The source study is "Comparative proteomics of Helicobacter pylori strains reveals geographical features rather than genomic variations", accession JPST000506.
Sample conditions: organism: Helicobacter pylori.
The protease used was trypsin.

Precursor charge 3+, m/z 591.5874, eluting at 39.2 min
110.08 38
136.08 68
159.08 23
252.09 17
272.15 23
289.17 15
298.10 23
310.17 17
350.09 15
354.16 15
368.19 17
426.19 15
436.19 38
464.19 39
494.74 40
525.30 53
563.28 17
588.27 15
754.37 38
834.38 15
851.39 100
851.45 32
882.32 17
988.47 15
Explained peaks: 289.17 y2; 525.30 y4; 754.37 y6; 988.47 y8; 494.74 y8++; 834.38 y7-NH3; 159.08 a2; 110.08 imm(H); 136.08 imm(Y)
Sequences that fit:
1. GEYQFC(+57.02)HPNDHVNR: 90%
Chemical formula: C75H105N25O24S
Matched intensity: 43%
Cleavages seen: 4 of 13
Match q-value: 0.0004
Taxon: Helicobacter pylori
Precursor neutral mass: 1771.740 Da
Stretches of unproven order: G1-C6, H7-P8, N9-D10, H11-V12, N13-R14